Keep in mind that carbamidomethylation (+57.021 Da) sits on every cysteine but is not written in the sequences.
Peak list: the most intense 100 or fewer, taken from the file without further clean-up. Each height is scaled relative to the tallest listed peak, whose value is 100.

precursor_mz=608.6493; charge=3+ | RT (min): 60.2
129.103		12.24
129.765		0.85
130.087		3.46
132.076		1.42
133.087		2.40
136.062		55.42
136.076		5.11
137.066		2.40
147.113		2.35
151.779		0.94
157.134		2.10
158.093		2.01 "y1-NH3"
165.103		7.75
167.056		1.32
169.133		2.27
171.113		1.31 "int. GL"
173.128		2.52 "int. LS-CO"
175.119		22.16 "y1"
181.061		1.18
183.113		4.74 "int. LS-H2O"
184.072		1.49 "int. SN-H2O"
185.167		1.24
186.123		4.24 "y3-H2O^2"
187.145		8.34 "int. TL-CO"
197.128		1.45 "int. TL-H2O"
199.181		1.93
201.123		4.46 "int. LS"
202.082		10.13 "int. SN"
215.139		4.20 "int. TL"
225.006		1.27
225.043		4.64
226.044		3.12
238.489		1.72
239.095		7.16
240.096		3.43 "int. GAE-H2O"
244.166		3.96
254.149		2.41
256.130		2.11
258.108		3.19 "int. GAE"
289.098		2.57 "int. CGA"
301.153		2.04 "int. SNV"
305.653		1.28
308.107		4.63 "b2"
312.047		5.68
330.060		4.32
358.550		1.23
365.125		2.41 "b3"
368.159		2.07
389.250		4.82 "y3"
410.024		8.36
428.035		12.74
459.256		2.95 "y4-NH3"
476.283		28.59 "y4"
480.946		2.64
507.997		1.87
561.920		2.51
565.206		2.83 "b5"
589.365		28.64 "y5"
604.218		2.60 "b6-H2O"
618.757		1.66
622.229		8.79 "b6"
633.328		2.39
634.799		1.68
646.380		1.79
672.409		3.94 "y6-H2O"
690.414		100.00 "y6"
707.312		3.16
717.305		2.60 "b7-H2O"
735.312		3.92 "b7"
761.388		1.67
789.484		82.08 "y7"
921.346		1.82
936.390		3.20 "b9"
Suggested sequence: FCGAEGLSNVVTLSTLR
Confidence in the match: almost certain
Formula: C78H130N22O26S | Theoretical neutral mass: 1822.9247 Da | Error: +0.7 ppm | Bonds covered: 12 of 16 | Precursor neutral mass: 1822.926 Da | Residues the ladder does not order: F1-C2, A4-E5, S8-N9, T15-L16

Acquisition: Runs appear to be phosphoproteomic analyses (HAMMOC phosphopeptide enrichment) of Klebsiella pneumoniae and a magA-related sample. Digestion was done with trypsin.